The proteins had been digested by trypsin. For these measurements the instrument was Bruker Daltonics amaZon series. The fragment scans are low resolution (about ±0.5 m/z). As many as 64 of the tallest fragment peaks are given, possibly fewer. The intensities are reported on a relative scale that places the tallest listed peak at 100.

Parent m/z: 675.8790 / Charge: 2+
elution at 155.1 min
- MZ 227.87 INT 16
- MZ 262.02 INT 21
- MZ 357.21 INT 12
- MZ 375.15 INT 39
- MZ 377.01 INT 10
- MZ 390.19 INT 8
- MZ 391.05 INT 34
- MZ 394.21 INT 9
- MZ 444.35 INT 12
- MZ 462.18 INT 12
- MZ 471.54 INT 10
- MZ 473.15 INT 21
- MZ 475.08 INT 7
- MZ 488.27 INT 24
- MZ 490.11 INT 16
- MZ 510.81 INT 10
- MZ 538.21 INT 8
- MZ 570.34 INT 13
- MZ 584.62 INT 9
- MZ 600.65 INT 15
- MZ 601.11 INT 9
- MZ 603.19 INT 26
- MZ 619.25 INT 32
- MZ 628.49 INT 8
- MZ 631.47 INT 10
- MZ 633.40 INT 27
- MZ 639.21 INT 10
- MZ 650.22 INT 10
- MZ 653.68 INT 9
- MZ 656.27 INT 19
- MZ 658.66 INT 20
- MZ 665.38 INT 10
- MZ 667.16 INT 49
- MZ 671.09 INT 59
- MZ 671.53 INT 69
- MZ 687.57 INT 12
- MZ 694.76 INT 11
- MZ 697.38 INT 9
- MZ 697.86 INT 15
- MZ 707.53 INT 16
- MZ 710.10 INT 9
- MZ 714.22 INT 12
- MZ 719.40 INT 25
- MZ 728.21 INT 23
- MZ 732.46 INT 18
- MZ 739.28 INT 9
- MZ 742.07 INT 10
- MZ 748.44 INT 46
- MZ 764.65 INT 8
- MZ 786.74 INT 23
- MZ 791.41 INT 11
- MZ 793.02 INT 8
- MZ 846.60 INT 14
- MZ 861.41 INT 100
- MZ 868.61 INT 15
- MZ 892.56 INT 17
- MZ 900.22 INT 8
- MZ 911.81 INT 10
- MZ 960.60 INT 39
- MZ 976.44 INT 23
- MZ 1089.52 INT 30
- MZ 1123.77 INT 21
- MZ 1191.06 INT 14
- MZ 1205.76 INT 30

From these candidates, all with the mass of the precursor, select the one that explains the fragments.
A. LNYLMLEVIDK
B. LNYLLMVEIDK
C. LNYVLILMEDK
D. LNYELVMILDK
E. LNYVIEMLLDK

E; LNYVIEMLLDK. In terms of matched b and y ions, the counts are 11 for A, 11 for B, 12 for C, 12 for D and 15 for E.

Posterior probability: 99%
Annotation:
m/z 227.87: b2
m/z 262.02: y2
m/z 357.21: y3-H2O
m/z 375.15: y3
m/z 391.05: b3
m/z 462.18: a4
m/z 473.15: b4-NH3
m/z 488.27: y4
m/z 490.11: b4
m/z 603.19: b5
m/z 619.25: y5
m/z 667.16: p-H2O 2+
m/z 714.22: b6-H2O
m/z 732.46: b6
m/z 748.44: y6
m/z 861.41: y7
m/z 960.60: y8
m/z 976.44: b8
m/z 1089.52: b9
m/z 1123.77: y9